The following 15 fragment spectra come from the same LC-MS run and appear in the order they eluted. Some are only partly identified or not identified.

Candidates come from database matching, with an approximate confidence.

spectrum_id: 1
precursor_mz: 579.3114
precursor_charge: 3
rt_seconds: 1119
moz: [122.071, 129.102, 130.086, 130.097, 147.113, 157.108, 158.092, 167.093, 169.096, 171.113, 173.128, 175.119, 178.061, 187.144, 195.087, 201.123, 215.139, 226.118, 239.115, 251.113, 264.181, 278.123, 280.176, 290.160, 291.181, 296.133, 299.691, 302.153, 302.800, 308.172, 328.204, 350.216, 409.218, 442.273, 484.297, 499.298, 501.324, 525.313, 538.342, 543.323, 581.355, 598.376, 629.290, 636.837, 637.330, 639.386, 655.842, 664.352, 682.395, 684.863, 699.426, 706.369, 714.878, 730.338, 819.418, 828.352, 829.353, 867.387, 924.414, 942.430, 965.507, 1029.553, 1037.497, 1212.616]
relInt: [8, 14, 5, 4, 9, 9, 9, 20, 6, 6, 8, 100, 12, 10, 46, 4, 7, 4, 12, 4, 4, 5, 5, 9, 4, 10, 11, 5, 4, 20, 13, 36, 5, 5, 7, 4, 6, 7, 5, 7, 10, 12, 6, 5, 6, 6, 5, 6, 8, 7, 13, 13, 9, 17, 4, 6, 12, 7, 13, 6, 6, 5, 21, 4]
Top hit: no confident match

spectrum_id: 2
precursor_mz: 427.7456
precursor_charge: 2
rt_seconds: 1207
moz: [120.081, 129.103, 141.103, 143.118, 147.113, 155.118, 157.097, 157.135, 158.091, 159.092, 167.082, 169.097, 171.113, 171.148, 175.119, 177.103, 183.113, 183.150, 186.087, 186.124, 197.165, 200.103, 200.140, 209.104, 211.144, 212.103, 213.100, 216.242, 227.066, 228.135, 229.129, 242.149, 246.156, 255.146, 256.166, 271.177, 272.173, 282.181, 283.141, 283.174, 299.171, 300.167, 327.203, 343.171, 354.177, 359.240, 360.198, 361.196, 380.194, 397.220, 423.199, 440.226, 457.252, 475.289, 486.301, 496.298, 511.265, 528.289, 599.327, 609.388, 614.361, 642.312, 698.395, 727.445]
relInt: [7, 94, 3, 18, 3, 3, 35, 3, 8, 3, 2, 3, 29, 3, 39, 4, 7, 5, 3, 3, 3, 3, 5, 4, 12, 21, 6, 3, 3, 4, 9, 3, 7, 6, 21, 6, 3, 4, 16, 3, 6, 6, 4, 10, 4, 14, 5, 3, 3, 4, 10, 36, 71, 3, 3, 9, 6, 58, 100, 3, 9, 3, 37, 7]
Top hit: GVVAAPNAR (confidence 99%)
Share of listed intensity explained: 78% | Source protein: 6,7-dimethyl-8-ribityllumazine synthase (ribH, B4EU19)
Peak annotations:
* 129.103 = a2
* 141.103 = internal AP-CO
* 143.118 = internal VA-CO
* 157.097 = b2
* 158.091 = y1-NH3
* 169.097 = internal AP
* 171.113 = internal VA
* 175.119 = y1
* 186.087 = internal NA
* 212.103 = internal PN
* 229.129 = y4^2+
* 242.149 = internal VAA
* 246.156 = y2
* 256.166 = b3
* 283.141 = internal APN
* 300.167 = y6^2+
* 327.203 = b4
* 343.171 = y3-NH3
* 354.177 = internal AAPN
* 360.198 = y3
* 440.226 = y4-NH3
* 457.252 = y4
* 511.265 = y5-NH3
* 528.289 = y5
* 599.327 = y6
* 698.395 = y7

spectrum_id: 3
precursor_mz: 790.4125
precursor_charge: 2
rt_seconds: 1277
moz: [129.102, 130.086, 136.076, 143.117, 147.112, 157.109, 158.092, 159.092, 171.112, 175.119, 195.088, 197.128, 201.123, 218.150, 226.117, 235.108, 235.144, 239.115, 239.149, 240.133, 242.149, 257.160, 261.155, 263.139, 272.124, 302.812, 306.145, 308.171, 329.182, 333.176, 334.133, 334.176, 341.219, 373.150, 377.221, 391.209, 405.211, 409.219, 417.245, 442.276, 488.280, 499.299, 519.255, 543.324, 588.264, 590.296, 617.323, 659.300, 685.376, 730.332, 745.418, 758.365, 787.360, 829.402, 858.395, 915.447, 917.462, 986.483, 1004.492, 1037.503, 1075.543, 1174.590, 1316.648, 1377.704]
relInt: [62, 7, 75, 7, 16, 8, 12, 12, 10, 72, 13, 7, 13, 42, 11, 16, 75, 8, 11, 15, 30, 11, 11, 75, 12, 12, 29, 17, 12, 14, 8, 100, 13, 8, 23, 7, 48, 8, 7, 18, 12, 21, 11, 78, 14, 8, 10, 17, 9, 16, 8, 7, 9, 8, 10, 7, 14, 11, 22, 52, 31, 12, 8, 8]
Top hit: IGHTVEREDTPAVR (confidence 90%)
Share of listed intensity explained: 23% | Source protein: Large ribosomal subunit protein uL30 (rpmD, B4F1K2)
Peak annotations:
* 143.117 = a2
* 157.109 = y1-H2O
* 158.092 = y1-NH3
* 171.112 = b2
* 175.119 = y1
* 257.160 = y2-NH3
* 308.171 = b3
* 391.209 = b4-H2O
* 409.219 = b4
* 442.276 = y4
* 519.255 = b9^2+
* 543.324 = y5
* 1037.503 = b9

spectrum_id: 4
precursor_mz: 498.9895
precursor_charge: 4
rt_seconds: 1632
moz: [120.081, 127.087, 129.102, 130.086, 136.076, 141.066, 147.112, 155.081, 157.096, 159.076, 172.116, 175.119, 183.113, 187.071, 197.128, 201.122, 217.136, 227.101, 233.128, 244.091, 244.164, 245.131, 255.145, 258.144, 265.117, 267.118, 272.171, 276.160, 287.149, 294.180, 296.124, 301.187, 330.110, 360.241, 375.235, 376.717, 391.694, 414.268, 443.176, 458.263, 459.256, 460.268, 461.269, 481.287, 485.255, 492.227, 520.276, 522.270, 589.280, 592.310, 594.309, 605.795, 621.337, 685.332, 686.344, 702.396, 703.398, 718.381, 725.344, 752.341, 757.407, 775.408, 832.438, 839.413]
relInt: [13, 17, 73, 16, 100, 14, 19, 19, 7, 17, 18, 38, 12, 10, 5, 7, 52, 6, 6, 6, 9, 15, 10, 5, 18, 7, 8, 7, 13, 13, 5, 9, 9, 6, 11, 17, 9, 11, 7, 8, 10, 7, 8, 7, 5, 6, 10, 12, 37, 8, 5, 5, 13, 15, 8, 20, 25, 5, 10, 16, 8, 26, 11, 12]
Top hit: TC[Carbamidomethyl]QVSC[Carbamidomethyl]KDEKDLDLGPK (confidence 90%)
Share of listed intensity explained: 15% | Source protein: Anaerobic dimethyl sulfoxide reductase chain B (dmsB, B4EZ03)
Peak annotations:
* 129.102 = y1-H2O
* 130.086 = y1-NH3
* 147.112 = y1
* 244.164 = y2
* 301.187 = y3
* 414.268 = y4
* 757.407 = y7

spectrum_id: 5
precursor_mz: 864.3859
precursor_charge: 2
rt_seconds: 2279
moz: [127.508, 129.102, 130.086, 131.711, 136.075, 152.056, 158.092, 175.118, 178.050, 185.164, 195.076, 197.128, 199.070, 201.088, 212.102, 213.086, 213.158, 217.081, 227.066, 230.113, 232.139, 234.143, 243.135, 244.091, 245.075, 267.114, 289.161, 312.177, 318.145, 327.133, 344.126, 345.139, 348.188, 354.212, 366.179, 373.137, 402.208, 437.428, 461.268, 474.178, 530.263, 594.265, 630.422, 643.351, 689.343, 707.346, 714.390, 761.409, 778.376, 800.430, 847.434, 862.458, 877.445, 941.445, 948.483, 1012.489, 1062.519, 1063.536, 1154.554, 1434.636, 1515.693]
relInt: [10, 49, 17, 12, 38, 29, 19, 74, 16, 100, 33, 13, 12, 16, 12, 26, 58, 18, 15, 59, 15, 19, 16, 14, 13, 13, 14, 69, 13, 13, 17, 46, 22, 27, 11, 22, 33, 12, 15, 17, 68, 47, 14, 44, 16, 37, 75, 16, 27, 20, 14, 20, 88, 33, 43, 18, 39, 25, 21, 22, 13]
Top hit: TQDEQNAYALGASM[Oxidation]GR (confidence 99%)
Share of listed intensity explained: 49% | Source protein: Peptidyl-prolyl cis-trans isomerase (fkpA, B4EYW5)
Peak annotations:
* 136.075 = imm Y
* 158.092 = y1-NH3
* 175.118 = y1
* 212.102 = b2-H2O
* 213.086 = b2-NH3
* 230.113 = b2
* 232.139 = y2
* 327.133 = b3-H2O
* 345.139 = b3
* 402.208 = y4-CH4SO
* 474.178 = b4
* 530.263 = y6-CH4SO
* 594.265 = y6
* 643.351 = y7-CH4SO
* 689.343 = y7-H2O
* 707.346 = y7
* 714.390 = y8-CH4SO
* 778.376 = y8
* 877.445 = y9-CH4SO
* 941.445 = y9
* 948.483 = y10-CH4SO
* 1012.489 = y10
Probable co-eluting peptide: VIETMYETGKDINSK/2 at m/z 864.43, with b2 213.158, y2 234.143, y3 348.188, y4 461.268, y7 761.409, y8 862.458, y13 1515.693

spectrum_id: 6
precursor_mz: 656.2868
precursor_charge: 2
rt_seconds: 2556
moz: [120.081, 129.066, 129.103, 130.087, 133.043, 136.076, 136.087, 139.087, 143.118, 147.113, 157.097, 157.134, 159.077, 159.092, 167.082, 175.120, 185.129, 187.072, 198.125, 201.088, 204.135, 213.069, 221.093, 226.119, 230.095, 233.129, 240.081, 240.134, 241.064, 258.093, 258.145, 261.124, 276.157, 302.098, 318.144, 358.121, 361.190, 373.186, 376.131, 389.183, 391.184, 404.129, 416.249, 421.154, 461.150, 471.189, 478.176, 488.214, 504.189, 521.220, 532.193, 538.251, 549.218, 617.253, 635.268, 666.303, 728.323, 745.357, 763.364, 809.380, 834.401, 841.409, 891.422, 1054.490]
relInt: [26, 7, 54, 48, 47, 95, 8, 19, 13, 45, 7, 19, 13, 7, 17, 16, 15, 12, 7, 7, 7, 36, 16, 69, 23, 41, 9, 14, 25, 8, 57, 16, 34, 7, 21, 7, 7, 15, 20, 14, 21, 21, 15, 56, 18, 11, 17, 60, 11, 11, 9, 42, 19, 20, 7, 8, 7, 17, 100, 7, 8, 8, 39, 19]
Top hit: C[Carbamidomethyl]PYGAPQFDEK (confidence 99%)
Share of listed intensity explained: 72% | Source protein: Anaerobic dimethyl sulfoxide reductase chain B (dmsB, B4EZ03)
Peak annotations:
* 120.081 = imm F
* 129.066 = internal GA
* 129.103 = y1-H2O
* 130.087 = y1-NH3
* 133.043 = a1
* 136.076 = imm Y
* 147.113 = y1
* 198.125 = internal PQ-CO
* 221.093 = internal YG
* 226.119 = internal PQ
* 230.095 = a2
* 233.129 = internal PY-CO
* 240.081 = b2-H2O
* 258.093 = b2
* 258.145 = y2-H2O
* 261.124 = internal PY
* 276.157 = y2
* 318.144 = internal PYG
* 373.186 = internal PQF
* 389.183 = internal PYGA
* 391.184 = y3
* 421.154 = b3
* 478.176 = b4
* 488.214 = internal PQFD
* 521.220 = y4-NH3
* 538.251 = y4
* 549.218 = b5
* 745.357 = y6-H2O
* 763.364 = y6
* 834.401 = y7
* 891.422 = y8
* 1054.490 = y9

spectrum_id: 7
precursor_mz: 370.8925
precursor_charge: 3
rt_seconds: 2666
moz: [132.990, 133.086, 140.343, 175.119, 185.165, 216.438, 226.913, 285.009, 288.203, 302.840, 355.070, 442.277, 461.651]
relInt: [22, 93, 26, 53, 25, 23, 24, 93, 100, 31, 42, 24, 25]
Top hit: VLLRPEDLR (confidence 90%)
Share of listed intensity explained: 31% | Source protein: Spermidine/putrescine import ATP-binding protein PotA (potA, B4EYI2)
Peak annotations:
* 175.119 = y1
* 185.165 = a2
* 288.203 = y2

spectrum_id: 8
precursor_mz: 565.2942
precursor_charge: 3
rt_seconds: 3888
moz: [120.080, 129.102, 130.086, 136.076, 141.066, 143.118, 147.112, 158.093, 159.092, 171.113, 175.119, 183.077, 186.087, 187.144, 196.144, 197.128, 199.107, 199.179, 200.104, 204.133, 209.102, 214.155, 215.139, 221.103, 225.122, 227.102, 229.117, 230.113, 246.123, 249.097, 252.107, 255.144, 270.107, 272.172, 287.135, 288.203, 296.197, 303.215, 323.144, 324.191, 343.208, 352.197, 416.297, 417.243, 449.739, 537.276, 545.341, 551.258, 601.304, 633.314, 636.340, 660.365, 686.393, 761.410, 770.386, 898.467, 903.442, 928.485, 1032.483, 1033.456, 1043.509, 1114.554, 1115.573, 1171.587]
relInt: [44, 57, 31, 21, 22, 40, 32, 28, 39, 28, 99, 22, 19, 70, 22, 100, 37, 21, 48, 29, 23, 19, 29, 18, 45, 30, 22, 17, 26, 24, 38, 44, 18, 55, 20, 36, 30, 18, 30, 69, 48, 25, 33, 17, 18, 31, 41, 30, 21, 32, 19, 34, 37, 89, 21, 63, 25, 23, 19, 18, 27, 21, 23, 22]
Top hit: [Gln->pyro-Glu]-QLVAQSWHTDEIRK (confidence 99%)
Share of listed intensity explained: 34% | Source protein: Phosphoenolpyruvate carboxylase (ppc, B4F183)
Peak annotations:
* 129.102 = y1-H2O
* 130.086 = y1-NH3
* 147.112 = y1
* 159.092 = imm W
* 197.128 = a2
* 225.122 = b2
* 287.135 = internal AQS
* 296.197 = a3
* 303.215 = y2
* 324.191 = b3
* 416.297 = y3
* 449.739 = y7^2+
* 545.341 = y4
* 660.365 = y5
* 761.410 = y6
* 898.467 = y7
* 1171.587 = y9

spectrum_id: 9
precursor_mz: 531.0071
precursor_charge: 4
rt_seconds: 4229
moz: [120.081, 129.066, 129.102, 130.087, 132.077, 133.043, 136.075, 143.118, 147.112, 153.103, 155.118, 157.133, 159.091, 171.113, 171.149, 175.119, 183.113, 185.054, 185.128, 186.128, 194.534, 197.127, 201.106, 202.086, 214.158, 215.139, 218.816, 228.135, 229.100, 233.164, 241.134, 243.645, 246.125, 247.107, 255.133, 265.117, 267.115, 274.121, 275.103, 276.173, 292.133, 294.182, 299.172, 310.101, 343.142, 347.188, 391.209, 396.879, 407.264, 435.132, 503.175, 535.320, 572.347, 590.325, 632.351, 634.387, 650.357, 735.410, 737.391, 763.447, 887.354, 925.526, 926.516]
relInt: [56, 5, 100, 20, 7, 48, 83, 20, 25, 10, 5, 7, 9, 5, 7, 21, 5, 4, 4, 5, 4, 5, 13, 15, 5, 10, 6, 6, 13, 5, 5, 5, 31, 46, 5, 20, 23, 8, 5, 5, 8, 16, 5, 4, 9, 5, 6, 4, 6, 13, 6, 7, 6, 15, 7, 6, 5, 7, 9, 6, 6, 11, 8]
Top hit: EYC[Carbamidomethyl]IKPMNC[Carbamidomethyl]PGHVQIFK (confidence 90%)
Share of listed intensity explained: 52% | Source protein: Threonine--tRNA ligase (thrS, B4ETK6)
Peak annotations:
* 120.081 = imm F
* 129.102 = y1-H2O
* 130.087 = y1-NH3
* 133.043 = imm C(cam)
* 136.075 = imm Y
* 147.112 = y1
* 265.117 = a2
* 275.103 = b2-H2O
* 294.182 = y2
* 343.142 = internal PMN
* 391.209 = internal PGHV
* 407.264 = y3
* 435.132 = b3-H2O
* 503.175 = internal PMNC[Carbamidomethyl]
* 535.320 = y4
* 632.351 = internal PGHVQI
* 634.387 = y5
* 925.526 = y8

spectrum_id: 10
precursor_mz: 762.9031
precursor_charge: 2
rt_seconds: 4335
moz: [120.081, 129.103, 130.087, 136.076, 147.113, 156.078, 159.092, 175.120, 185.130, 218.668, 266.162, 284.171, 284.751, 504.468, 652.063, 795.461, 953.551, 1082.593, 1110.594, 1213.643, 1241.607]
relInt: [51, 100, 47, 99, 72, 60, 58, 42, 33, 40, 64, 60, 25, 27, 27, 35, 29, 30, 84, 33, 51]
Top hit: LRDLSPLWEMHK (confidence 90%)
Share of listed intensity explained: 52% | Source protein: Cysteine desulfurase IscS (iscS, B4EZU8)
Peak annotations:
* 129.103 = y1-H2O
* 130.087 = y1-NH3
* 147.113 = y1
* 159.092 = imm W
* 266.162 = y2-H2O
* 284.171 = y2
* 795.461 = b7
* 1082.593 = a9
* 1110.594 = b9

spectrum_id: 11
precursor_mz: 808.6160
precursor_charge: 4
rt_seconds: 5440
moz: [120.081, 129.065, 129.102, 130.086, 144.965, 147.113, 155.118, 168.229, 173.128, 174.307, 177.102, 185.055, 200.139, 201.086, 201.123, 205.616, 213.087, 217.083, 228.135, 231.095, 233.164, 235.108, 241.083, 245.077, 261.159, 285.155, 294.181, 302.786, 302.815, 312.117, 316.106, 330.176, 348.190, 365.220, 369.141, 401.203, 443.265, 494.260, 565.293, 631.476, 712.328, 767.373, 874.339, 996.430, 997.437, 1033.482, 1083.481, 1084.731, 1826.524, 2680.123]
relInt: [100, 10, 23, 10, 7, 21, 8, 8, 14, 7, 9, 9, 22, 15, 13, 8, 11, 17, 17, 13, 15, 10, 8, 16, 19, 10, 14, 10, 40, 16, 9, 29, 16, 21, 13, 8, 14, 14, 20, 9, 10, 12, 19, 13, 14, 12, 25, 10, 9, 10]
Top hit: DEADEKDAIASVNNKEEAGFSNNAM[Oxidation]AEAFK (confidence 90%)
Share of listed intensity explained: 38% | Source protein: 30S ribosomal protein S1 (rpsA, B4ET27)
Peak annotations:
* 120.081 = imm F
* 129.102 = y1-H2O
* 130.086 = y1-NH3
* 147.113 = y1
* 217.083 = a2
* 245.077 = b2
* 294.181 = y2
* 348.190 = y3-NH3
* 365.220 = y3
* 494.260 = y4
* 565.293 = y5
* 712.328 = y6
* 874.339 = b8

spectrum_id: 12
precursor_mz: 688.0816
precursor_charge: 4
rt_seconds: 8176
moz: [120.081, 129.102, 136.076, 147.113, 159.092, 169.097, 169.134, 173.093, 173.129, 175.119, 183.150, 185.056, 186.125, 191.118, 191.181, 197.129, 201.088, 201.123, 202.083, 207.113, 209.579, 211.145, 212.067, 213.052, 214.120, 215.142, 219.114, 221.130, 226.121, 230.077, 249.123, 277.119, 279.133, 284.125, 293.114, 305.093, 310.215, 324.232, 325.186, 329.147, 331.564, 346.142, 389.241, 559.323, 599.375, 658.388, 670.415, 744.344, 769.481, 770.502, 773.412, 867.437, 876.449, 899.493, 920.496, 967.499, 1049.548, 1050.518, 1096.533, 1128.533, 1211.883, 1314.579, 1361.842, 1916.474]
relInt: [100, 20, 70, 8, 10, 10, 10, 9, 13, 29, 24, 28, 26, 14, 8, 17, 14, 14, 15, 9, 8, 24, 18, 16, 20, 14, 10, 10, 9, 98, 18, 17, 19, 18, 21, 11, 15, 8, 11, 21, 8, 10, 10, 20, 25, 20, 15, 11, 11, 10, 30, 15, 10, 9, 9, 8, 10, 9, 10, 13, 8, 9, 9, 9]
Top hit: DNVAFSC[Carbamidomethyl]GIHPLNLDEGHDVAELAR (confidence 90%)
Share of listed intensity explained: 36% | Source protein: Deoxyribonuclease (PMI0868, B4ETD6)
Peak annotations:
* 120.081 = imm F
* 175.119 = y1
* 202.083 = a2
* 212.067 = b2-H2O
* 213.052 = b2-NH3
* 230.077 = b2
* 305.093 = internal SC[Carbamidomethyl]G
* 325.186 = internal PLN
* 329.147 = b3
* 559.323 = y5
* 658.388 = y6
* 773.412 = y7
* 967.499 = y9
* 1096.533 = y10

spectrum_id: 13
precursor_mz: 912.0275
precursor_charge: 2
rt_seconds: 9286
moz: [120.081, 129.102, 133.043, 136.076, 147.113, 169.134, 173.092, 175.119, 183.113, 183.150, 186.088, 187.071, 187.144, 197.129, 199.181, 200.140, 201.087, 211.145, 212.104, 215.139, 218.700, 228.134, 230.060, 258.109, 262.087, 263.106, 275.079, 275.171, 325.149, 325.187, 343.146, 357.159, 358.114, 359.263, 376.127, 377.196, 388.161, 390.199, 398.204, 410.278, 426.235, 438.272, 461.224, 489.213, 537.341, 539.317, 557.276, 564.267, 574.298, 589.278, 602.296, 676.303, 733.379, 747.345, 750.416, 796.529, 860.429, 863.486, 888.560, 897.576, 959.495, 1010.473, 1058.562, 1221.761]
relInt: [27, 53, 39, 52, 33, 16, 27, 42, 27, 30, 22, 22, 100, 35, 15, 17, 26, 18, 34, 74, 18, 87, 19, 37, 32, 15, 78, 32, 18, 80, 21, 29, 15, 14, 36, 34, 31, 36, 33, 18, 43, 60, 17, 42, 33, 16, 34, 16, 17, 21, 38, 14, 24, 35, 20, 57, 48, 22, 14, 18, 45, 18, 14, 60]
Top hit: LTC[Carbamidomethyl]NIPNITPLNIVIK (confidence 90%)
Share of listed intensity explained: 41% | Source protein: Nicotinate phosphoribosyltransferase (pncB, B4EVC0)
Peak annotations:
* 129.102 = y1-H2O
* 133.043 = imm C(cam)
* 147.113 = y1
* 187.144 = a2
* 197.129 = b2-H2O
* 215.139 = b2
* 325.187 = internal NIP
* 357.159 = b3-H2O
* 359.263 = y3
* 376.127 = internal TC[Carbamidomethyl]N
* 426.235 = internal PNIT
* 438.272 = internal IPNI
* 489.213 = b4
* 537.341 = internal PLNIV
* 574.298 = a5
* 602.296 = b5
* 796.529 = y7
* 897.576 = y8
* 1221.761 = y11
Probable co-eluting peptide: AGEMDFDVVIASPDAMR/2 at m/z 912.42, with y1 175.119, b3 258.109, y3 377.196, y5 589.278, y7 747.345, y8 860.429, y9 959.495, y10 1058.562

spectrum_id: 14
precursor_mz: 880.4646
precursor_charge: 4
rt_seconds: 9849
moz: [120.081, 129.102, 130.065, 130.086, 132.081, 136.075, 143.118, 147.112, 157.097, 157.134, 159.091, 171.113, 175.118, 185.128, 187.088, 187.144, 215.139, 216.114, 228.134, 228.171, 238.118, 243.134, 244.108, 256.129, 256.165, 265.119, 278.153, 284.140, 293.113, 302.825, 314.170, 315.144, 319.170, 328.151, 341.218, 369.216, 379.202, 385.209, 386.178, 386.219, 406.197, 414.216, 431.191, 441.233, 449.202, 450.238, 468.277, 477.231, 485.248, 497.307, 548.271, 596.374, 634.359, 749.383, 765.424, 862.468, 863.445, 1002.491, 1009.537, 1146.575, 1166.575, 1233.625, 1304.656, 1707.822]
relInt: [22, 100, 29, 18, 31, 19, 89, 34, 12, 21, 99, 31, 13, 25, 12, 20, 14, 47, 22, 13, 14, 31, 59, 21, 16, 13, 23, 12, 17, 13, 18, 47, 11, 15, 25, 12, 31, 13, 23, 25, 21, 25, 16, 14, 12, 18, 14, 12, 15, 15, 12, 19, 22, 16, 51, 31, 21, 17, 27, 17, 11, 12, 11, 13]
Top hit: AVGWAALEYVKPGTIVGVGTGSTASHFIDALATMK (confidence 90%)
Share of listed intensity explained: 58% | Source protein: Ribose-5-phosphate isomerase A (rpiA, B4F0Q0)
Peak annotations:
* 120.081 = imm F
* 129.102 = y1-H2O
* 130.086 = y1-NH3
* 136.075 = imm Y
* 143.118 = a2
* 147.112 = y1
* 159.091 = imm W
* 171.113 = b2
* 228.134 = b3
* 238.118 = internal PGT-H2O
* 256.129 = internal PGT
* 256.165 = internal AAL
* 278.153 = y2
* 314.170 = internal ALE
* 315.144 = internal GWA
* 379.202 = y3
* 385.209 = internal AALE
* 386.178 = internal GWAA
* 386.219 = a4
* 406.197 = internal LEY
* 414.216 = b4
* 450.238 = y4
* 468.277 = internal PGTIV
* 477.231 = internal ALEY
* 485.248 = b5
* 634.359 = y6
* 749.383 = y7
* 862.468 = y8
* 1009.537 = y9
* 1233.625 = y11
* 1304.656 = y12
* 1707.822 = y17

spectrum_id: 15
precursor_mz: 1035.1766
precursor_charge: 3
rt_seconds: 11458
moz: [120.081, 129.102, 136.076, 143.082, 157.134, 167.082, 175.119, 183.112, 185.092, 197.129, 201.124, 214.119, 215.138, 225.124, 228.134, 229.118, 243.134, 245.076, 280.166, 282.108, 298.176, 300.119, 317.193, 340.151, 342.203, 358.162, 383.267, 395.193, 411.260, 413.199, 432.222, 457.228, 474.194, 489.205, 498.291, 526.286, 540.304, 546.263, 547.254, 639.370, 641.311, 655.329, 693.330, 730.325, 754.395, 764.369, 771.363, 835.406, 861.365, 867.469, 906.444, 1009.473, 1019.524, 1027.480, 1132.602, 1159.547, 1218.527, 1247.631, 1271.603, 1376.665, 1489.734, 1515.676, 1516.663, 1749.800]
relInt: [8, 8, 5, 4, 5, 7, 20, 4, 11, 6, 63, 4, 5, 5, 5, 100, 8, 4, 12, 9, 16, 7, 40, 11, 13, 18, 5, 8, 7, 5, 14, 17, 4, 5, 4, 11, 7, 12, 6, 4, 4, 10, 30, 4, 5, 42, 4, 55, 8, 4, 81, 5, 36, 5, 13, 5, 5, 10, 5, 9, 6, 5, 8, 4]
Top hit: VEIDPSLLEDDKEMLEDLIAAAFNDAAR (confidence 99%)
Share of listed intensity explained: 84% | Source protein: Nucleoid-associated protein PMI0140 (PMI0140, B4EU78)
Peak annotations:
* 120.081 = imm F
* 143.082 = internal AA
* 167.082 = internal PS-H2O
* 175.119 = y1
* 185.092 = internal PS
* 201.124 = a2
* 214.119 = internal AAA
* 215.138 = internal EI-CO
* 225.124 = internal EI-H2O
* 229.118 = b2
* 243.134 = internal EI
* 245.076 = internal ED
* 280.166 = internal PSL-H2O
* 282.108 = internal DPS-H2O
* 298.176 = internal PSL
* 300.119 = internal DPS
* 317.193 = y3
* 340.151 = internal EID-H2O
* 342.203 = b3
* 358.162 = internal EID
* 411.260 = internal PSLL
* 413.199 = internal IDPS
* 432.222 = y4
* 457.228 = b4
* 540.304 = internal PSLLE
* 546.263 = y5
* 641.311 = b6
* 655.329 = internal PSLLED
* 693.330 = y6
* 754.395 = b7
* 764.369 = y7
* 835.406 = y8
* 867.469 = b8
* 906.444 = y9
* 1019.524 = y10
* 1132.602 = y11
* 1247.631 = y12
* 1376.665 = y13

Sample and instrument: The study's record names Candida albicans and Proteus mirabilis HI4320. The study asks why coinfection of enterocytes with Candida albicans and Proteus mirabilis causes more host cell damage than either microbe alone. For proteomics, P. mirabilis was grown in plain cell culture medium (KBM) or in Candida-conditioned KBM (CCM) for 5 h. Bacterial pellets (proteome) and supernatants (secretome) were analysed to compare hemolysin HpmA abundance. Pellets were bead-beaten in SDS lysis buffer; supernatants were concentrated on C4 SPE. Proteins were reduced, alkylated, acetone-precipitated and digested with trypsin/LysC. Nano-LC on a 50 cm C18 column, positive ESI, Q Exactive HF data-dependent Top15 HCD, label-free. Sample details: strain: HI4320; medium: KBM cell culture medium; treatment: none (unconditioned medium); time: 5 h. The digestion used trypsin. The instrument was Q Exactive HF.